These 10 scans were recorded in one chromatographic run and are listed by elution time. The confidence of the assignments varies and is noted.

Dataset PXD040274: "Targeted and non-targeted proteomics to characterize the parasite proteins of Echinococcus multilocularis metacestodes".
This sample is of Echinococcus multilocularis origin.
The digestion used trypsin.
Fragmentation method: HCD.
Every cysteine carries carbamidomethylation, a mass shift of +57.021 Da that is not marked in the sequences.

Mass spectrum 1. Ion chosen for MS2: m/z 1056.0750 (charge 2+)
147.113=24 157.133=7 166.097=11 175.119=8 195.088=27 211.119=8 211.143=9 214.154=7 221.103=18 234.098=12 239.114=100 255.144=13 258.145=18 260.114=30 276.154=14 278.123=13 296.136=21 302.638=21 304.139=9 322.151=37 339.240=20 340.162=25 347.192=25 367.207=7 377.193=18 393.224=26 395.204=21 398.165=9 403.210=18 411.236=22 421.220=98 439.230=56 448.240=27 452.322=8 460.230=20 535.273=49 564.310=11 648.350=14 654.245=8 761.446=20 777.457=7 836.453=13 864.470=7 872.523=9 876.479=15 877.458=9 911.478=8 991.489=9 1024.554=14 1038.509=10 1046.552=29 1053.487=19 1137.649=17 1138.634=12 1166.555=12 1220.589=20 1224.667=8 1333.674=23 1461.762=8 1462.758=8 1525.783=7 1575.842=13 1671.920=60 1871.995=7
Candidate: HTTVPLKLTQDDLLSTAEK isolated at M+1
Match probability: 0.99
Annotation:
147.113	y(1)
211.119	a(2)
211.143	internal-PL
221.103	b(2)-H2O
239.114	b(2)
258.145	y(2)-H2O
276.154	y(2)
322.151	b(3)-H2O
339.240	internal-PLK
340.162	b(3)
347.192	y(3)
411.236	a(4)
421.220	b(4)-H2O
439.230	b(4)
448.240	y(4)
452.322	internal-PLKL
535.273	y(5)
648.350	y(6)
761.446	y(7)
777.457	b(7)
836.453	y(15) 2+
872.523	b(8)-H2O
876.479	y(8)
991.489	y(9)
1046.552	precursor-H2O 2+
1220.589	y(11)
1333.674	y(12)
1461.762	y(13)
1462.758	y(13) isotope
1671.920	y(15)
1871.995	y(17)

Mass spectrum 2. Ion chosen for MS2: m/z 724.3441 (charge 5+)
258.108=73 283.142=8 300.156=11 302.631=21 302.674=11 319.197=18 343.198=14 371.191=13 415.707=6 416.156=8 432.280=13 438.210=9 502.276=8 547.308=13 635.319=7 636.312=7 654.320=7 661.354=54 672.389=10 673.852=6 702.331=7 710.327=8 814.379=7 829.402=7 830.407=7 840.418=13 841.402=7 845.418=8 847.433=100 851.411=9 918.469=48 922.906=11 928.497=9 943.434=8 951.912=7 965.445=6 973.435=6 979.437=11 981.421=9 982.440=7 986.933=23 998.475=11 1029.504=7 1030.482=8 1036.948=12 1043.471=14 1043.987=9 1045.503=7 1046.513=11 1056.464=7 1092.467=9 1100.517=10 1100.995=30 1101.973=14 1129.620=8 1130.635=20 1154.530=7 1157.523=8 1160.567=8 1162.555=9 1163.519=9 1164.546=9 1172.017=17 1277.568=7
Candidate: AADLAQTHPQEAEGICQHQEQINQAWNDLTAK isolated at M+2
Match probability: 0.98
Annotation:
258.108	b(3)
300.156	internal-ADL
319.197	y(3)
343.198	a(4)
371.191	b(4)
415.707	y(7)-NH3 2+
416.156	internal-WND
432.280	y(4)
438.210	internal-AQTH
547.308	y(5)
661.354	y(6)
710.327	b(14) 2+
830.407	y(7)-NH3
847.433	y(7)
918.469	y(8)
979.437	b(18) 2+
982.440	y(25) 3+
1029.504	y(9)-NH3
1043.471	b(19) 2+
1046.513	y(9)
1160.567	y(10)
1162.555	b(11)
1163.519	b(21)-NH3 2+
1172.017	b(21) 2+

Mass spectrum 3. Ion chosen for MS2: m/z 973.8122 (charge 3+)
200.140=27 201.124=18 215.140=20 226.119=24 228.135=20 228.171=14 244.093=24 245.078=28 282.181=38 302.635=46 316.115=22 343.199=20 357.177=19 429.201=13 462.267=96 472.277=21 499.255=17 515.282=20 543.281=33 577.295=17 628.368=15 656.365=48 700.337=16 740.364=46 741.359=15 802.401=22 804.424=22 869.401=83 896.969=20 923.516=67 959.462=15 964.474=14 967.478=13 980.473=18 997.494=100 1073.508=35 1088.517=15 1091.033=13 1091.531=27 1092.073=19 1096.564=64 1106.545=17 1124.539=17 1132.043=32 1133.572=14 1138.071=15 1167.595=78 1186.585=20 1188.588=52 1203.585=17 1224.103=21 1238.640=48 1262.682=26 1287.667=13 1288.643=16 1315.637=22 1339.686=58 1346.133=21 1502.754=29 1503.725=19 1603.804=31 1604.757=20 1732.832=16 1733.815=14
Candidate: KVDEALSSENLETYTAAVKEYDSVTR isolated at M+1
Match probability: 0.99
Annotation:
200.140	internal-NL-CO
201.124	internal-LS
228.135	internal-NL
228.171	b(2)
244.093	internal-EN
245.078	internal-DE
316.115	internal-DEA
343.199	b(3)
357.177	internal-ENL
429.201	internal-DEAL
462.267	y(4)
499.255	y(8) 2+
515.282	a(5)
543.281	b(5)
577.295	y(5)
628.368	a(6)
656.365	b(6)
700.337	b(13)-NH3 2+
740.364	y(6)
802.401	y(14) 2+
869.401	y(7)
959.462	b(9)
967.478	precursor-H2O 3+
980.473	y(17) 2+
997.494	y(8)
1073.508	b(10)
1088.517	y(19) 2+
1096.564	y(9)
1132.043	y(20) 2+
1167.595	y(10)
1186.585	b(11)
1188.588	y(21) 2+
1224.103	y(22) 2+
1238.640	y(11)
1288.643	y(23) 2+
1315.637	b(12)
1339.686	y(12)
1346.133	y(24) 2+
1502.754	y(13)
1603.804	y(14)
1732.832	y(15)
1733.815	b(16)-H2O

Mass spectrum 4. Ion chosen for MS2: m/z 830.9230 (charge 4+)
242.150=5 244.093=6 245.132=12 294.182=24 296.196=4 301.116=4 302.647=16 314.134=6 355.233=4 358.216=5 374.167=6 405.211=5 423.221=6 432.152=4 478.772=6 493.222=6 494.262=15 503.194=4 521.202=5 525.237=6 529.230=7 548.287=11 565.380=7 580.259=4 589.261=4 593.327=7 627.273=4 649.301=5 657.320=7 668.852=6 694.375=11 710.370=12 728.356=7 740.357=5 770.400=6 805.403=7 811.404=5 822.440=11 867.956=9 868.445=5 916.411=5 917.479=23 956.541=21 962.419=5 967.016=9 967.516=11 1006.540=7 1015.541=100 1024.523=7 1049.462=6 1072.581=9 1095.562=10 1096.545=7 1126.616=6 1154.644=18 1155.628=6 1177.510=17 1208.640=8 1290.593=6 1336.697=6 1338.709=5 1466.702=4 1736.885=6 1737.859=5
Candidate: SSSGMAKPTDSQLPVVLRPCSDAIQTVAEFK isolated at M+1
Match probability: 0.99
Annotation:
242.150	internal-QL
244.093	b(3)-H2O
294.182	y(2)
296.196	internal-PVV
301.116	b(4)-H2O
314.134	internal-PTD
405.211	y(3)-H2O
423.221	y(3)
432.152	b(5)-H2O
494.262	y(4)
503.194	b(6)-H2O
521.202	b(6)
525.237	b(11) 2+
565.380	internal-PVVLR
580.259	b(12)-H2O 2+
589.261	b(12) 2+
593.327	y(5)
649.301	b(7)
694.375	y(6)
805.403	y(7)-NH3
811.404	y(14) 2+
822.440	y(7)
867.956	y(15) 2+
917.479	y(16) 2+
962.419	b(10)
967.016	y(17) 2+
967.516	b(19)-H2O 2+
1006.540	y(9)
1015.541	y(18) 2+
1049.462	b(11)
1177.510	b(12)
1208.640	y(11)
1290.593	b(13)

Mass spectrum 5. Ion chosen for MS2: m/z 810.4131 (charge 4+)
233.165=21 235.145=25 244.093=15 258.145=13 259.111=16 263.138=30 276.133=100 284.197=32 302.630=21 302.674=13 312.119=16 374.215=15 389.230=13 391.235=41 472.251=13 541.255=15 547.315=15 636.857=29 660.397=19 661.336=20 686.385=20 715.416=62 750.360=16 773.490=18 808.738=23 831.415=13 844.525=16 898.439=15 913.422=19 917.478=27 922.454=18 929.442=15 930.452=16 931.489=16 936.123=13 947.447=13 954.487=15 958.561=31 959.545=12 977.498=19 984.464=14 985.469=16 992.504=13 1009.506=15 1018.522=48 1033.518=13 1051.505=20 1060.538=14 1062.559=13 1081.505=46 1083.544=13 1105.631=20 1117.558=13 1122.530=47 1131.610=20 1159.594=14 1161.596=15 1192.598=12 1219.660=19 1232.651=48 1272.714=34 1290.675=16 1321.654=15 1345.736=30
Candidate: LVAFIDQEANTKVEEIDAKAEEEFQIEK isolated at M+2
Match probability: 0.85
Annotation:
258.145	y(2)-H2O
284.197	b(3)
661.336	y(11) 2+
831.415	y(14)-NH3 2+
898.439	y(23) 3+
922.454	y(7)
936.123	y(24) 3+
1009.506	y(17)-NH3 2+
1051.505	y(8)
1083.544	b(10)-H2O
1122.530	y(9)
1321.654	y(11)

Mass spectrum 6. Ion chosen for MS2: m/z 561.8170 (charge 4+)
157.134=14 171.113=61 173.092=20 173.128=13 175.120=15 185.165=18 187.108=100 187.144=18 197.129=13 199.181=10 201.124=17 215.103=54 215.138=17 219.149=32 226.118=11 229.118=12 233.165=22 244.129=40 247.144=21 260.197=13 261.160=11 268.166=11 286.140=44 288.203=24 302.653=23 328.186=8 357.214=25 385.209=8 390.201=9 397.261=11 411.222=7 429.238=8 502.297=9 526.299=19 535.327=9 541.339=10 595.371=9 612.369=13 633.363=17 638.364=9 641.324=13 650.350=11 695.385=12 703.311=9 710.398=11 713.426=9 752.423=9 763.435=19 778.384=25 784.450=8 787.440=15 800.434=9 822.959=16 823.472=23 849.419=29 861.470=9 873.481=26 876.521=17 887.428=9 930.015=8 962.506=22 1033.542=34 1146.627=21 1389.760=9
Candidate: GIDVITAAIDKLALAHDEHIK isolated at M+1
Match probability: 0.99
Annotation:
171.113	b(2)
226.118	internal-TAA-H2O
244.129	internal-TAA
260.197	y(2)
286.140	b(3)
328.186	internal-IDV
357.214	a(4)
385.209	b(4)
397.261	y(3)
429.238	internal-DVIT
526.299	y(4)
641.324	y(5)
695.385	y(12) 2+
778.384	y(6)
787.440	y(14) 2+
822.959	y(15) 2+
849.419	y(7)
873.481	y(16) 2+
930.015	y(17) 2+
962.506	y(8)
1033.542	y(9)
1146.627	y(10)
1389.760	y(12)

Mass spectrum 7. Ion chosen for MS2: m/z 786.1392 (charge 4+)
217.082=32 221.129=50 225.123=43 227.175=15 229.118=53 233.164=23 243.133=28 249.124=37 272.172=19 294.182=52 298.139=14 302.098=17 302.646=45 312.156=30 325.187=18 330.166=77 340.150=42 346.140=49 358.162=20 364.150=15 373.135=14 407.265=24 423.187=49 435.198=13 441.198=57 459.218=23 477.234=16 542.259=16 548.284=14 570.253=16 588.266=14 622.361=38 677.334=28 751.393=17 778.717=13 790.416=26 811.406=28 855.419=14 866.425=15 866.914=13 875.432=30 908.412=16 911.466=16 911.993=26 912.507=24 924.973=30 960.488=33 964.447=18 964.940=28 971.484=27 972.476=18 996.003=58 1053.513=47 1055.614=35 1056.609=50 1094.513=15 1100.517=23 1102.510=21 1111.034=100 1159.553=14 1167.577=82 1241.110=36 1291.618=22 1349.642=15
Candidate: TVELDTFLDDAAVQHREVEGYESQLFK isolated at M+2
Match probability: 0.99
Annotation:
217.082	internal-DT
221.129	internal-TF-CO
225.123	internal-EL-H2O
229.118	internal-VE
243.133	internal-EL
249.124	internal-TF
294.182	y(2)
302.098	internal-DDA
312.156	b(3)-H2O
330.166	b(3)
340.150	internal-ELD-H2O
346.140	internal-DTF-H2O
358.162	internal-ELD
364.150	internal-DTF
373.135	internal-DDAA
407.265	y(3)
477.234	y(8)-H2O 2+
542.259	y(9)-NH3 2+
622.361	y(5)
751.393	y(6)
778.717	y(20) 3+
811.406	y(13) 2+
866.425	y(14)-H2O 2+
866.914	y(14)-NH3 2+
875.432	y(14) 2+
924.973	y(15) 2+
960.488	y(16) 2+
971.484	y(8)
996.003	y(17) 2+
1053.513	y(18) 2+
1100.517	y(9)
1102.510	y(19)-NH3 2+
1111.034	y(19) 2+
1167.577	y(20) 2+
1241.110	y(21) 2+
1291.618	b(12)

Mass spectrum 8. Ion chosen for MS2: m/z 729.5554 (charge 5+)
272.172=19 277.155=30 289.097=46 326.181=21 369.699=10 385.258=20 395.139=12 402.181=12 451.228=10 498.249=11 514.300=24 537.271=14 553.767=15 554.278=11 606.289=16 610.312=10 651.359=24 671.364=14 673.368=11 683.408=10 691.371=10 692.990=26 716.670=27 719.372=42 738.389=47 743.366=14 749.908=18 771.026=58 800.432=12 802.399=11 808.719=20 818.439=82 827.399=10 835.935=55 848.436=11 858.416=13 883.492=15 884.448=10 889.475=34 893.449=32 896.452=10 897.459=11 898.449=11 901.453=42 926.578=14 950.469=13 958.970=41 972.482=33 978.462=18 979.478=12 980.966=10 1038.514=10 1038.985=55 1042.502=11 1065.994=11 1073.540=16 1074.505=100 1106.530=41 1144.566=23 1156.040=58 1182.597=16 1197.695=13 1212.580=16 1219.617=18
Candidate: FTNKDIVCQIIYACMDGDRVVATAYSHELPR isolated at M+1
Match probability: 0.99
Annotation:
272.172	y(2)
277.155	internal-IY
289.097	internal-CQ
326.181	y(5) 2+
369.699	y(6) 2+
385.258	y(3)
395.139	internal-YAC
402.181	internal-CQI
451.228	y(7) 2+
514.300	y(4)
537.271	y(9) 2+
553.767	b(9) 2+
606.289	b(5)
610.312	b(10) 2+
651.359	y(5)
692.990	y(18) 3+
716.670	y(19) 3+
719.372	b(6)
738.389	y(6)
749.908	y(13) 2+
771.026	y(20) 3+
800.432	b(7)-H2O
808.719	y(21) 3+
818.439	b(7)
835.935	y(15) 2+
884.448	y(16)-H2O 2+
893.449	y(16) 2+
901.453	y(7)
958.970	y(17) 2+
972.482	y(8)
1038.985	y(18) 2+
1065.994	y(19)-NH3 2+
1073.540	y(9)
1074.505	y(19) 2+
1106.530	b(9)
1144.566	y(10)
1156.040	y(20) 2+
1212.580	y(21) 2+
1219.617	b(10)

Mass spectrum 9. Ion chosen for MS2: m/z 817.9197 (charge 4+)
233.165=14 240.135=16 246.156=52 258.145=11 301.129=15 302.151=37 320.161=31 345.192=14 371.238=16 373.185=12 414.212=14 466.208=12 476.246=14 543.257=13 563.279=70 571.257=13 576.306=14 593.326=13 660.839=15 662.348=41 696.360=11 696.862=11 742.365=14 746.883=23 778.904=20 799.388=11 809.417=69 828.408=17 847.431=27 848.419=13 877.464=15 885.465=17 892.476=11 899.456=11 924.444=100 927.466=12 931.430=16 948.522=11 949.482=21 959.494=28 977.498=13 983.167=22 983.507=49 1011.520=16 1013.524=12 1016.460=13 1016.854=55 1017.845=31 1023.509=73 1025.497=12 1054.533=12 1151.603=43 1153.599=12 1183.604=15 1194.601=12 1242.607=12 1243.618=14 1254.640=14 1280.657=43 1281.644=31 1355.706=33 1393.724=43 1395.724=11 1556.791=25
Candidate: AFTASCPLDRDILLHYLEKVDFVSTEAR isolated at M+2
Match probability: 0.99
Annotation:
240.135	internal-EK-H2O
246.156	y(2)
258.145	internal-EK
301.129	internal-HY
302.151	b(3)-H2O
320.161	b(3)
373.185	b(4)-H2O
414.212	internal-LHY
476.246	y(4)
543.257	internal-HYLE
563.279	y(5)
576.306	y(10) 2+
662.348	y(6)
778.904	y(13) 2+
809.417	y(7)
847.431	y(14) 2+
924.444	y(8)
959.494	y(24) 3+
983.167	y(25) 3+
983.507	y(25) 3+ isotope
1016.854	y(26) 3+
1023.509	y(9)
1151.603	y(10)
1280.657	y(11)
1393.724	y(12)
1556.791	y(13)

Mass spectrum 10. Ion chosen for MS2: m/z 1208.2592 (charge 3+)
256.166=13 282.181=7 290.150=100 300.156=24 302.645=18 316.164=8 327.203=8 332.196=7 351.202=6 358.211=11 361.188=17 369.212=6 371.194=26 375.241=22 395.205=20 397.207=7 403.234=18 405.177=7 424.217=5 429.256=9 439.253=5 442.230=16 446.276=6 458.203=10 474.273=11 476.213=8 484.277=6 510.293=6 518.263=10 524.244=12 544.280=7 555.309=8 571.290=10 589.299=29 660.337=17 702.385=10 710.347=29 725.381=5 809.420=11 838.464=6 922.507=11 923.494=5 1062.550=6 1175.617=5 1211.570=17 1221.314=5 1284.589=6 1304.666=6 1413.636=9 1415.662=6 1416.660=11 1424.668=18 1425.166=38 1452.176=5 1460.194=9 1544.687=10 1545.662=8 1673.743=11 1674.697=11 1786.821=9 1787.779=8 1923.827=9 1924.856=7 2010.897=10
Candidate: FAAIADLAPLASLENLSHLEMSDCELVSVEGYR isolated at M+2
Match probability: 0.60
Lower-ranked matches: FAAIADLAPLASLEN[Deamidated]LSHLEMSDCELVSVEGYR isolated at M+1 (0.35)
A deamidated peptide is hard to tell from a heavier isotope of the unmodified one.
Annotation (best match):
256.166	internal-AAI
282.181	internal-LAP
290.150	b(3)
300.156	internal-IAD
327.203	internal-AAIA
369.212	internal-PLAS
371.194	internal-AIAD
375.241	a(4)
395.205	y(3)
397.207	internal-DLAP
403.234	b(4)
446.276	a(5)
474.273	b(5)
524.244	y(4)
571.290	b(6)-H2O
589.299	b(6)
702.385	b(7)
710.347	y(6)
809.420	y(7)
922.507	y(8)
1211.570	y(10)
1413.636	y(12)
1415.662	y(25)-H2O 2+
1424.668	y(25) 2+
1425.166	y(25) 2+ isotope
1460.194	y(26) 2+
1544.687	y(13)
1673.743	y(14)
1786.821	y(15)
1923.827	y(16)
2010.897	y(17)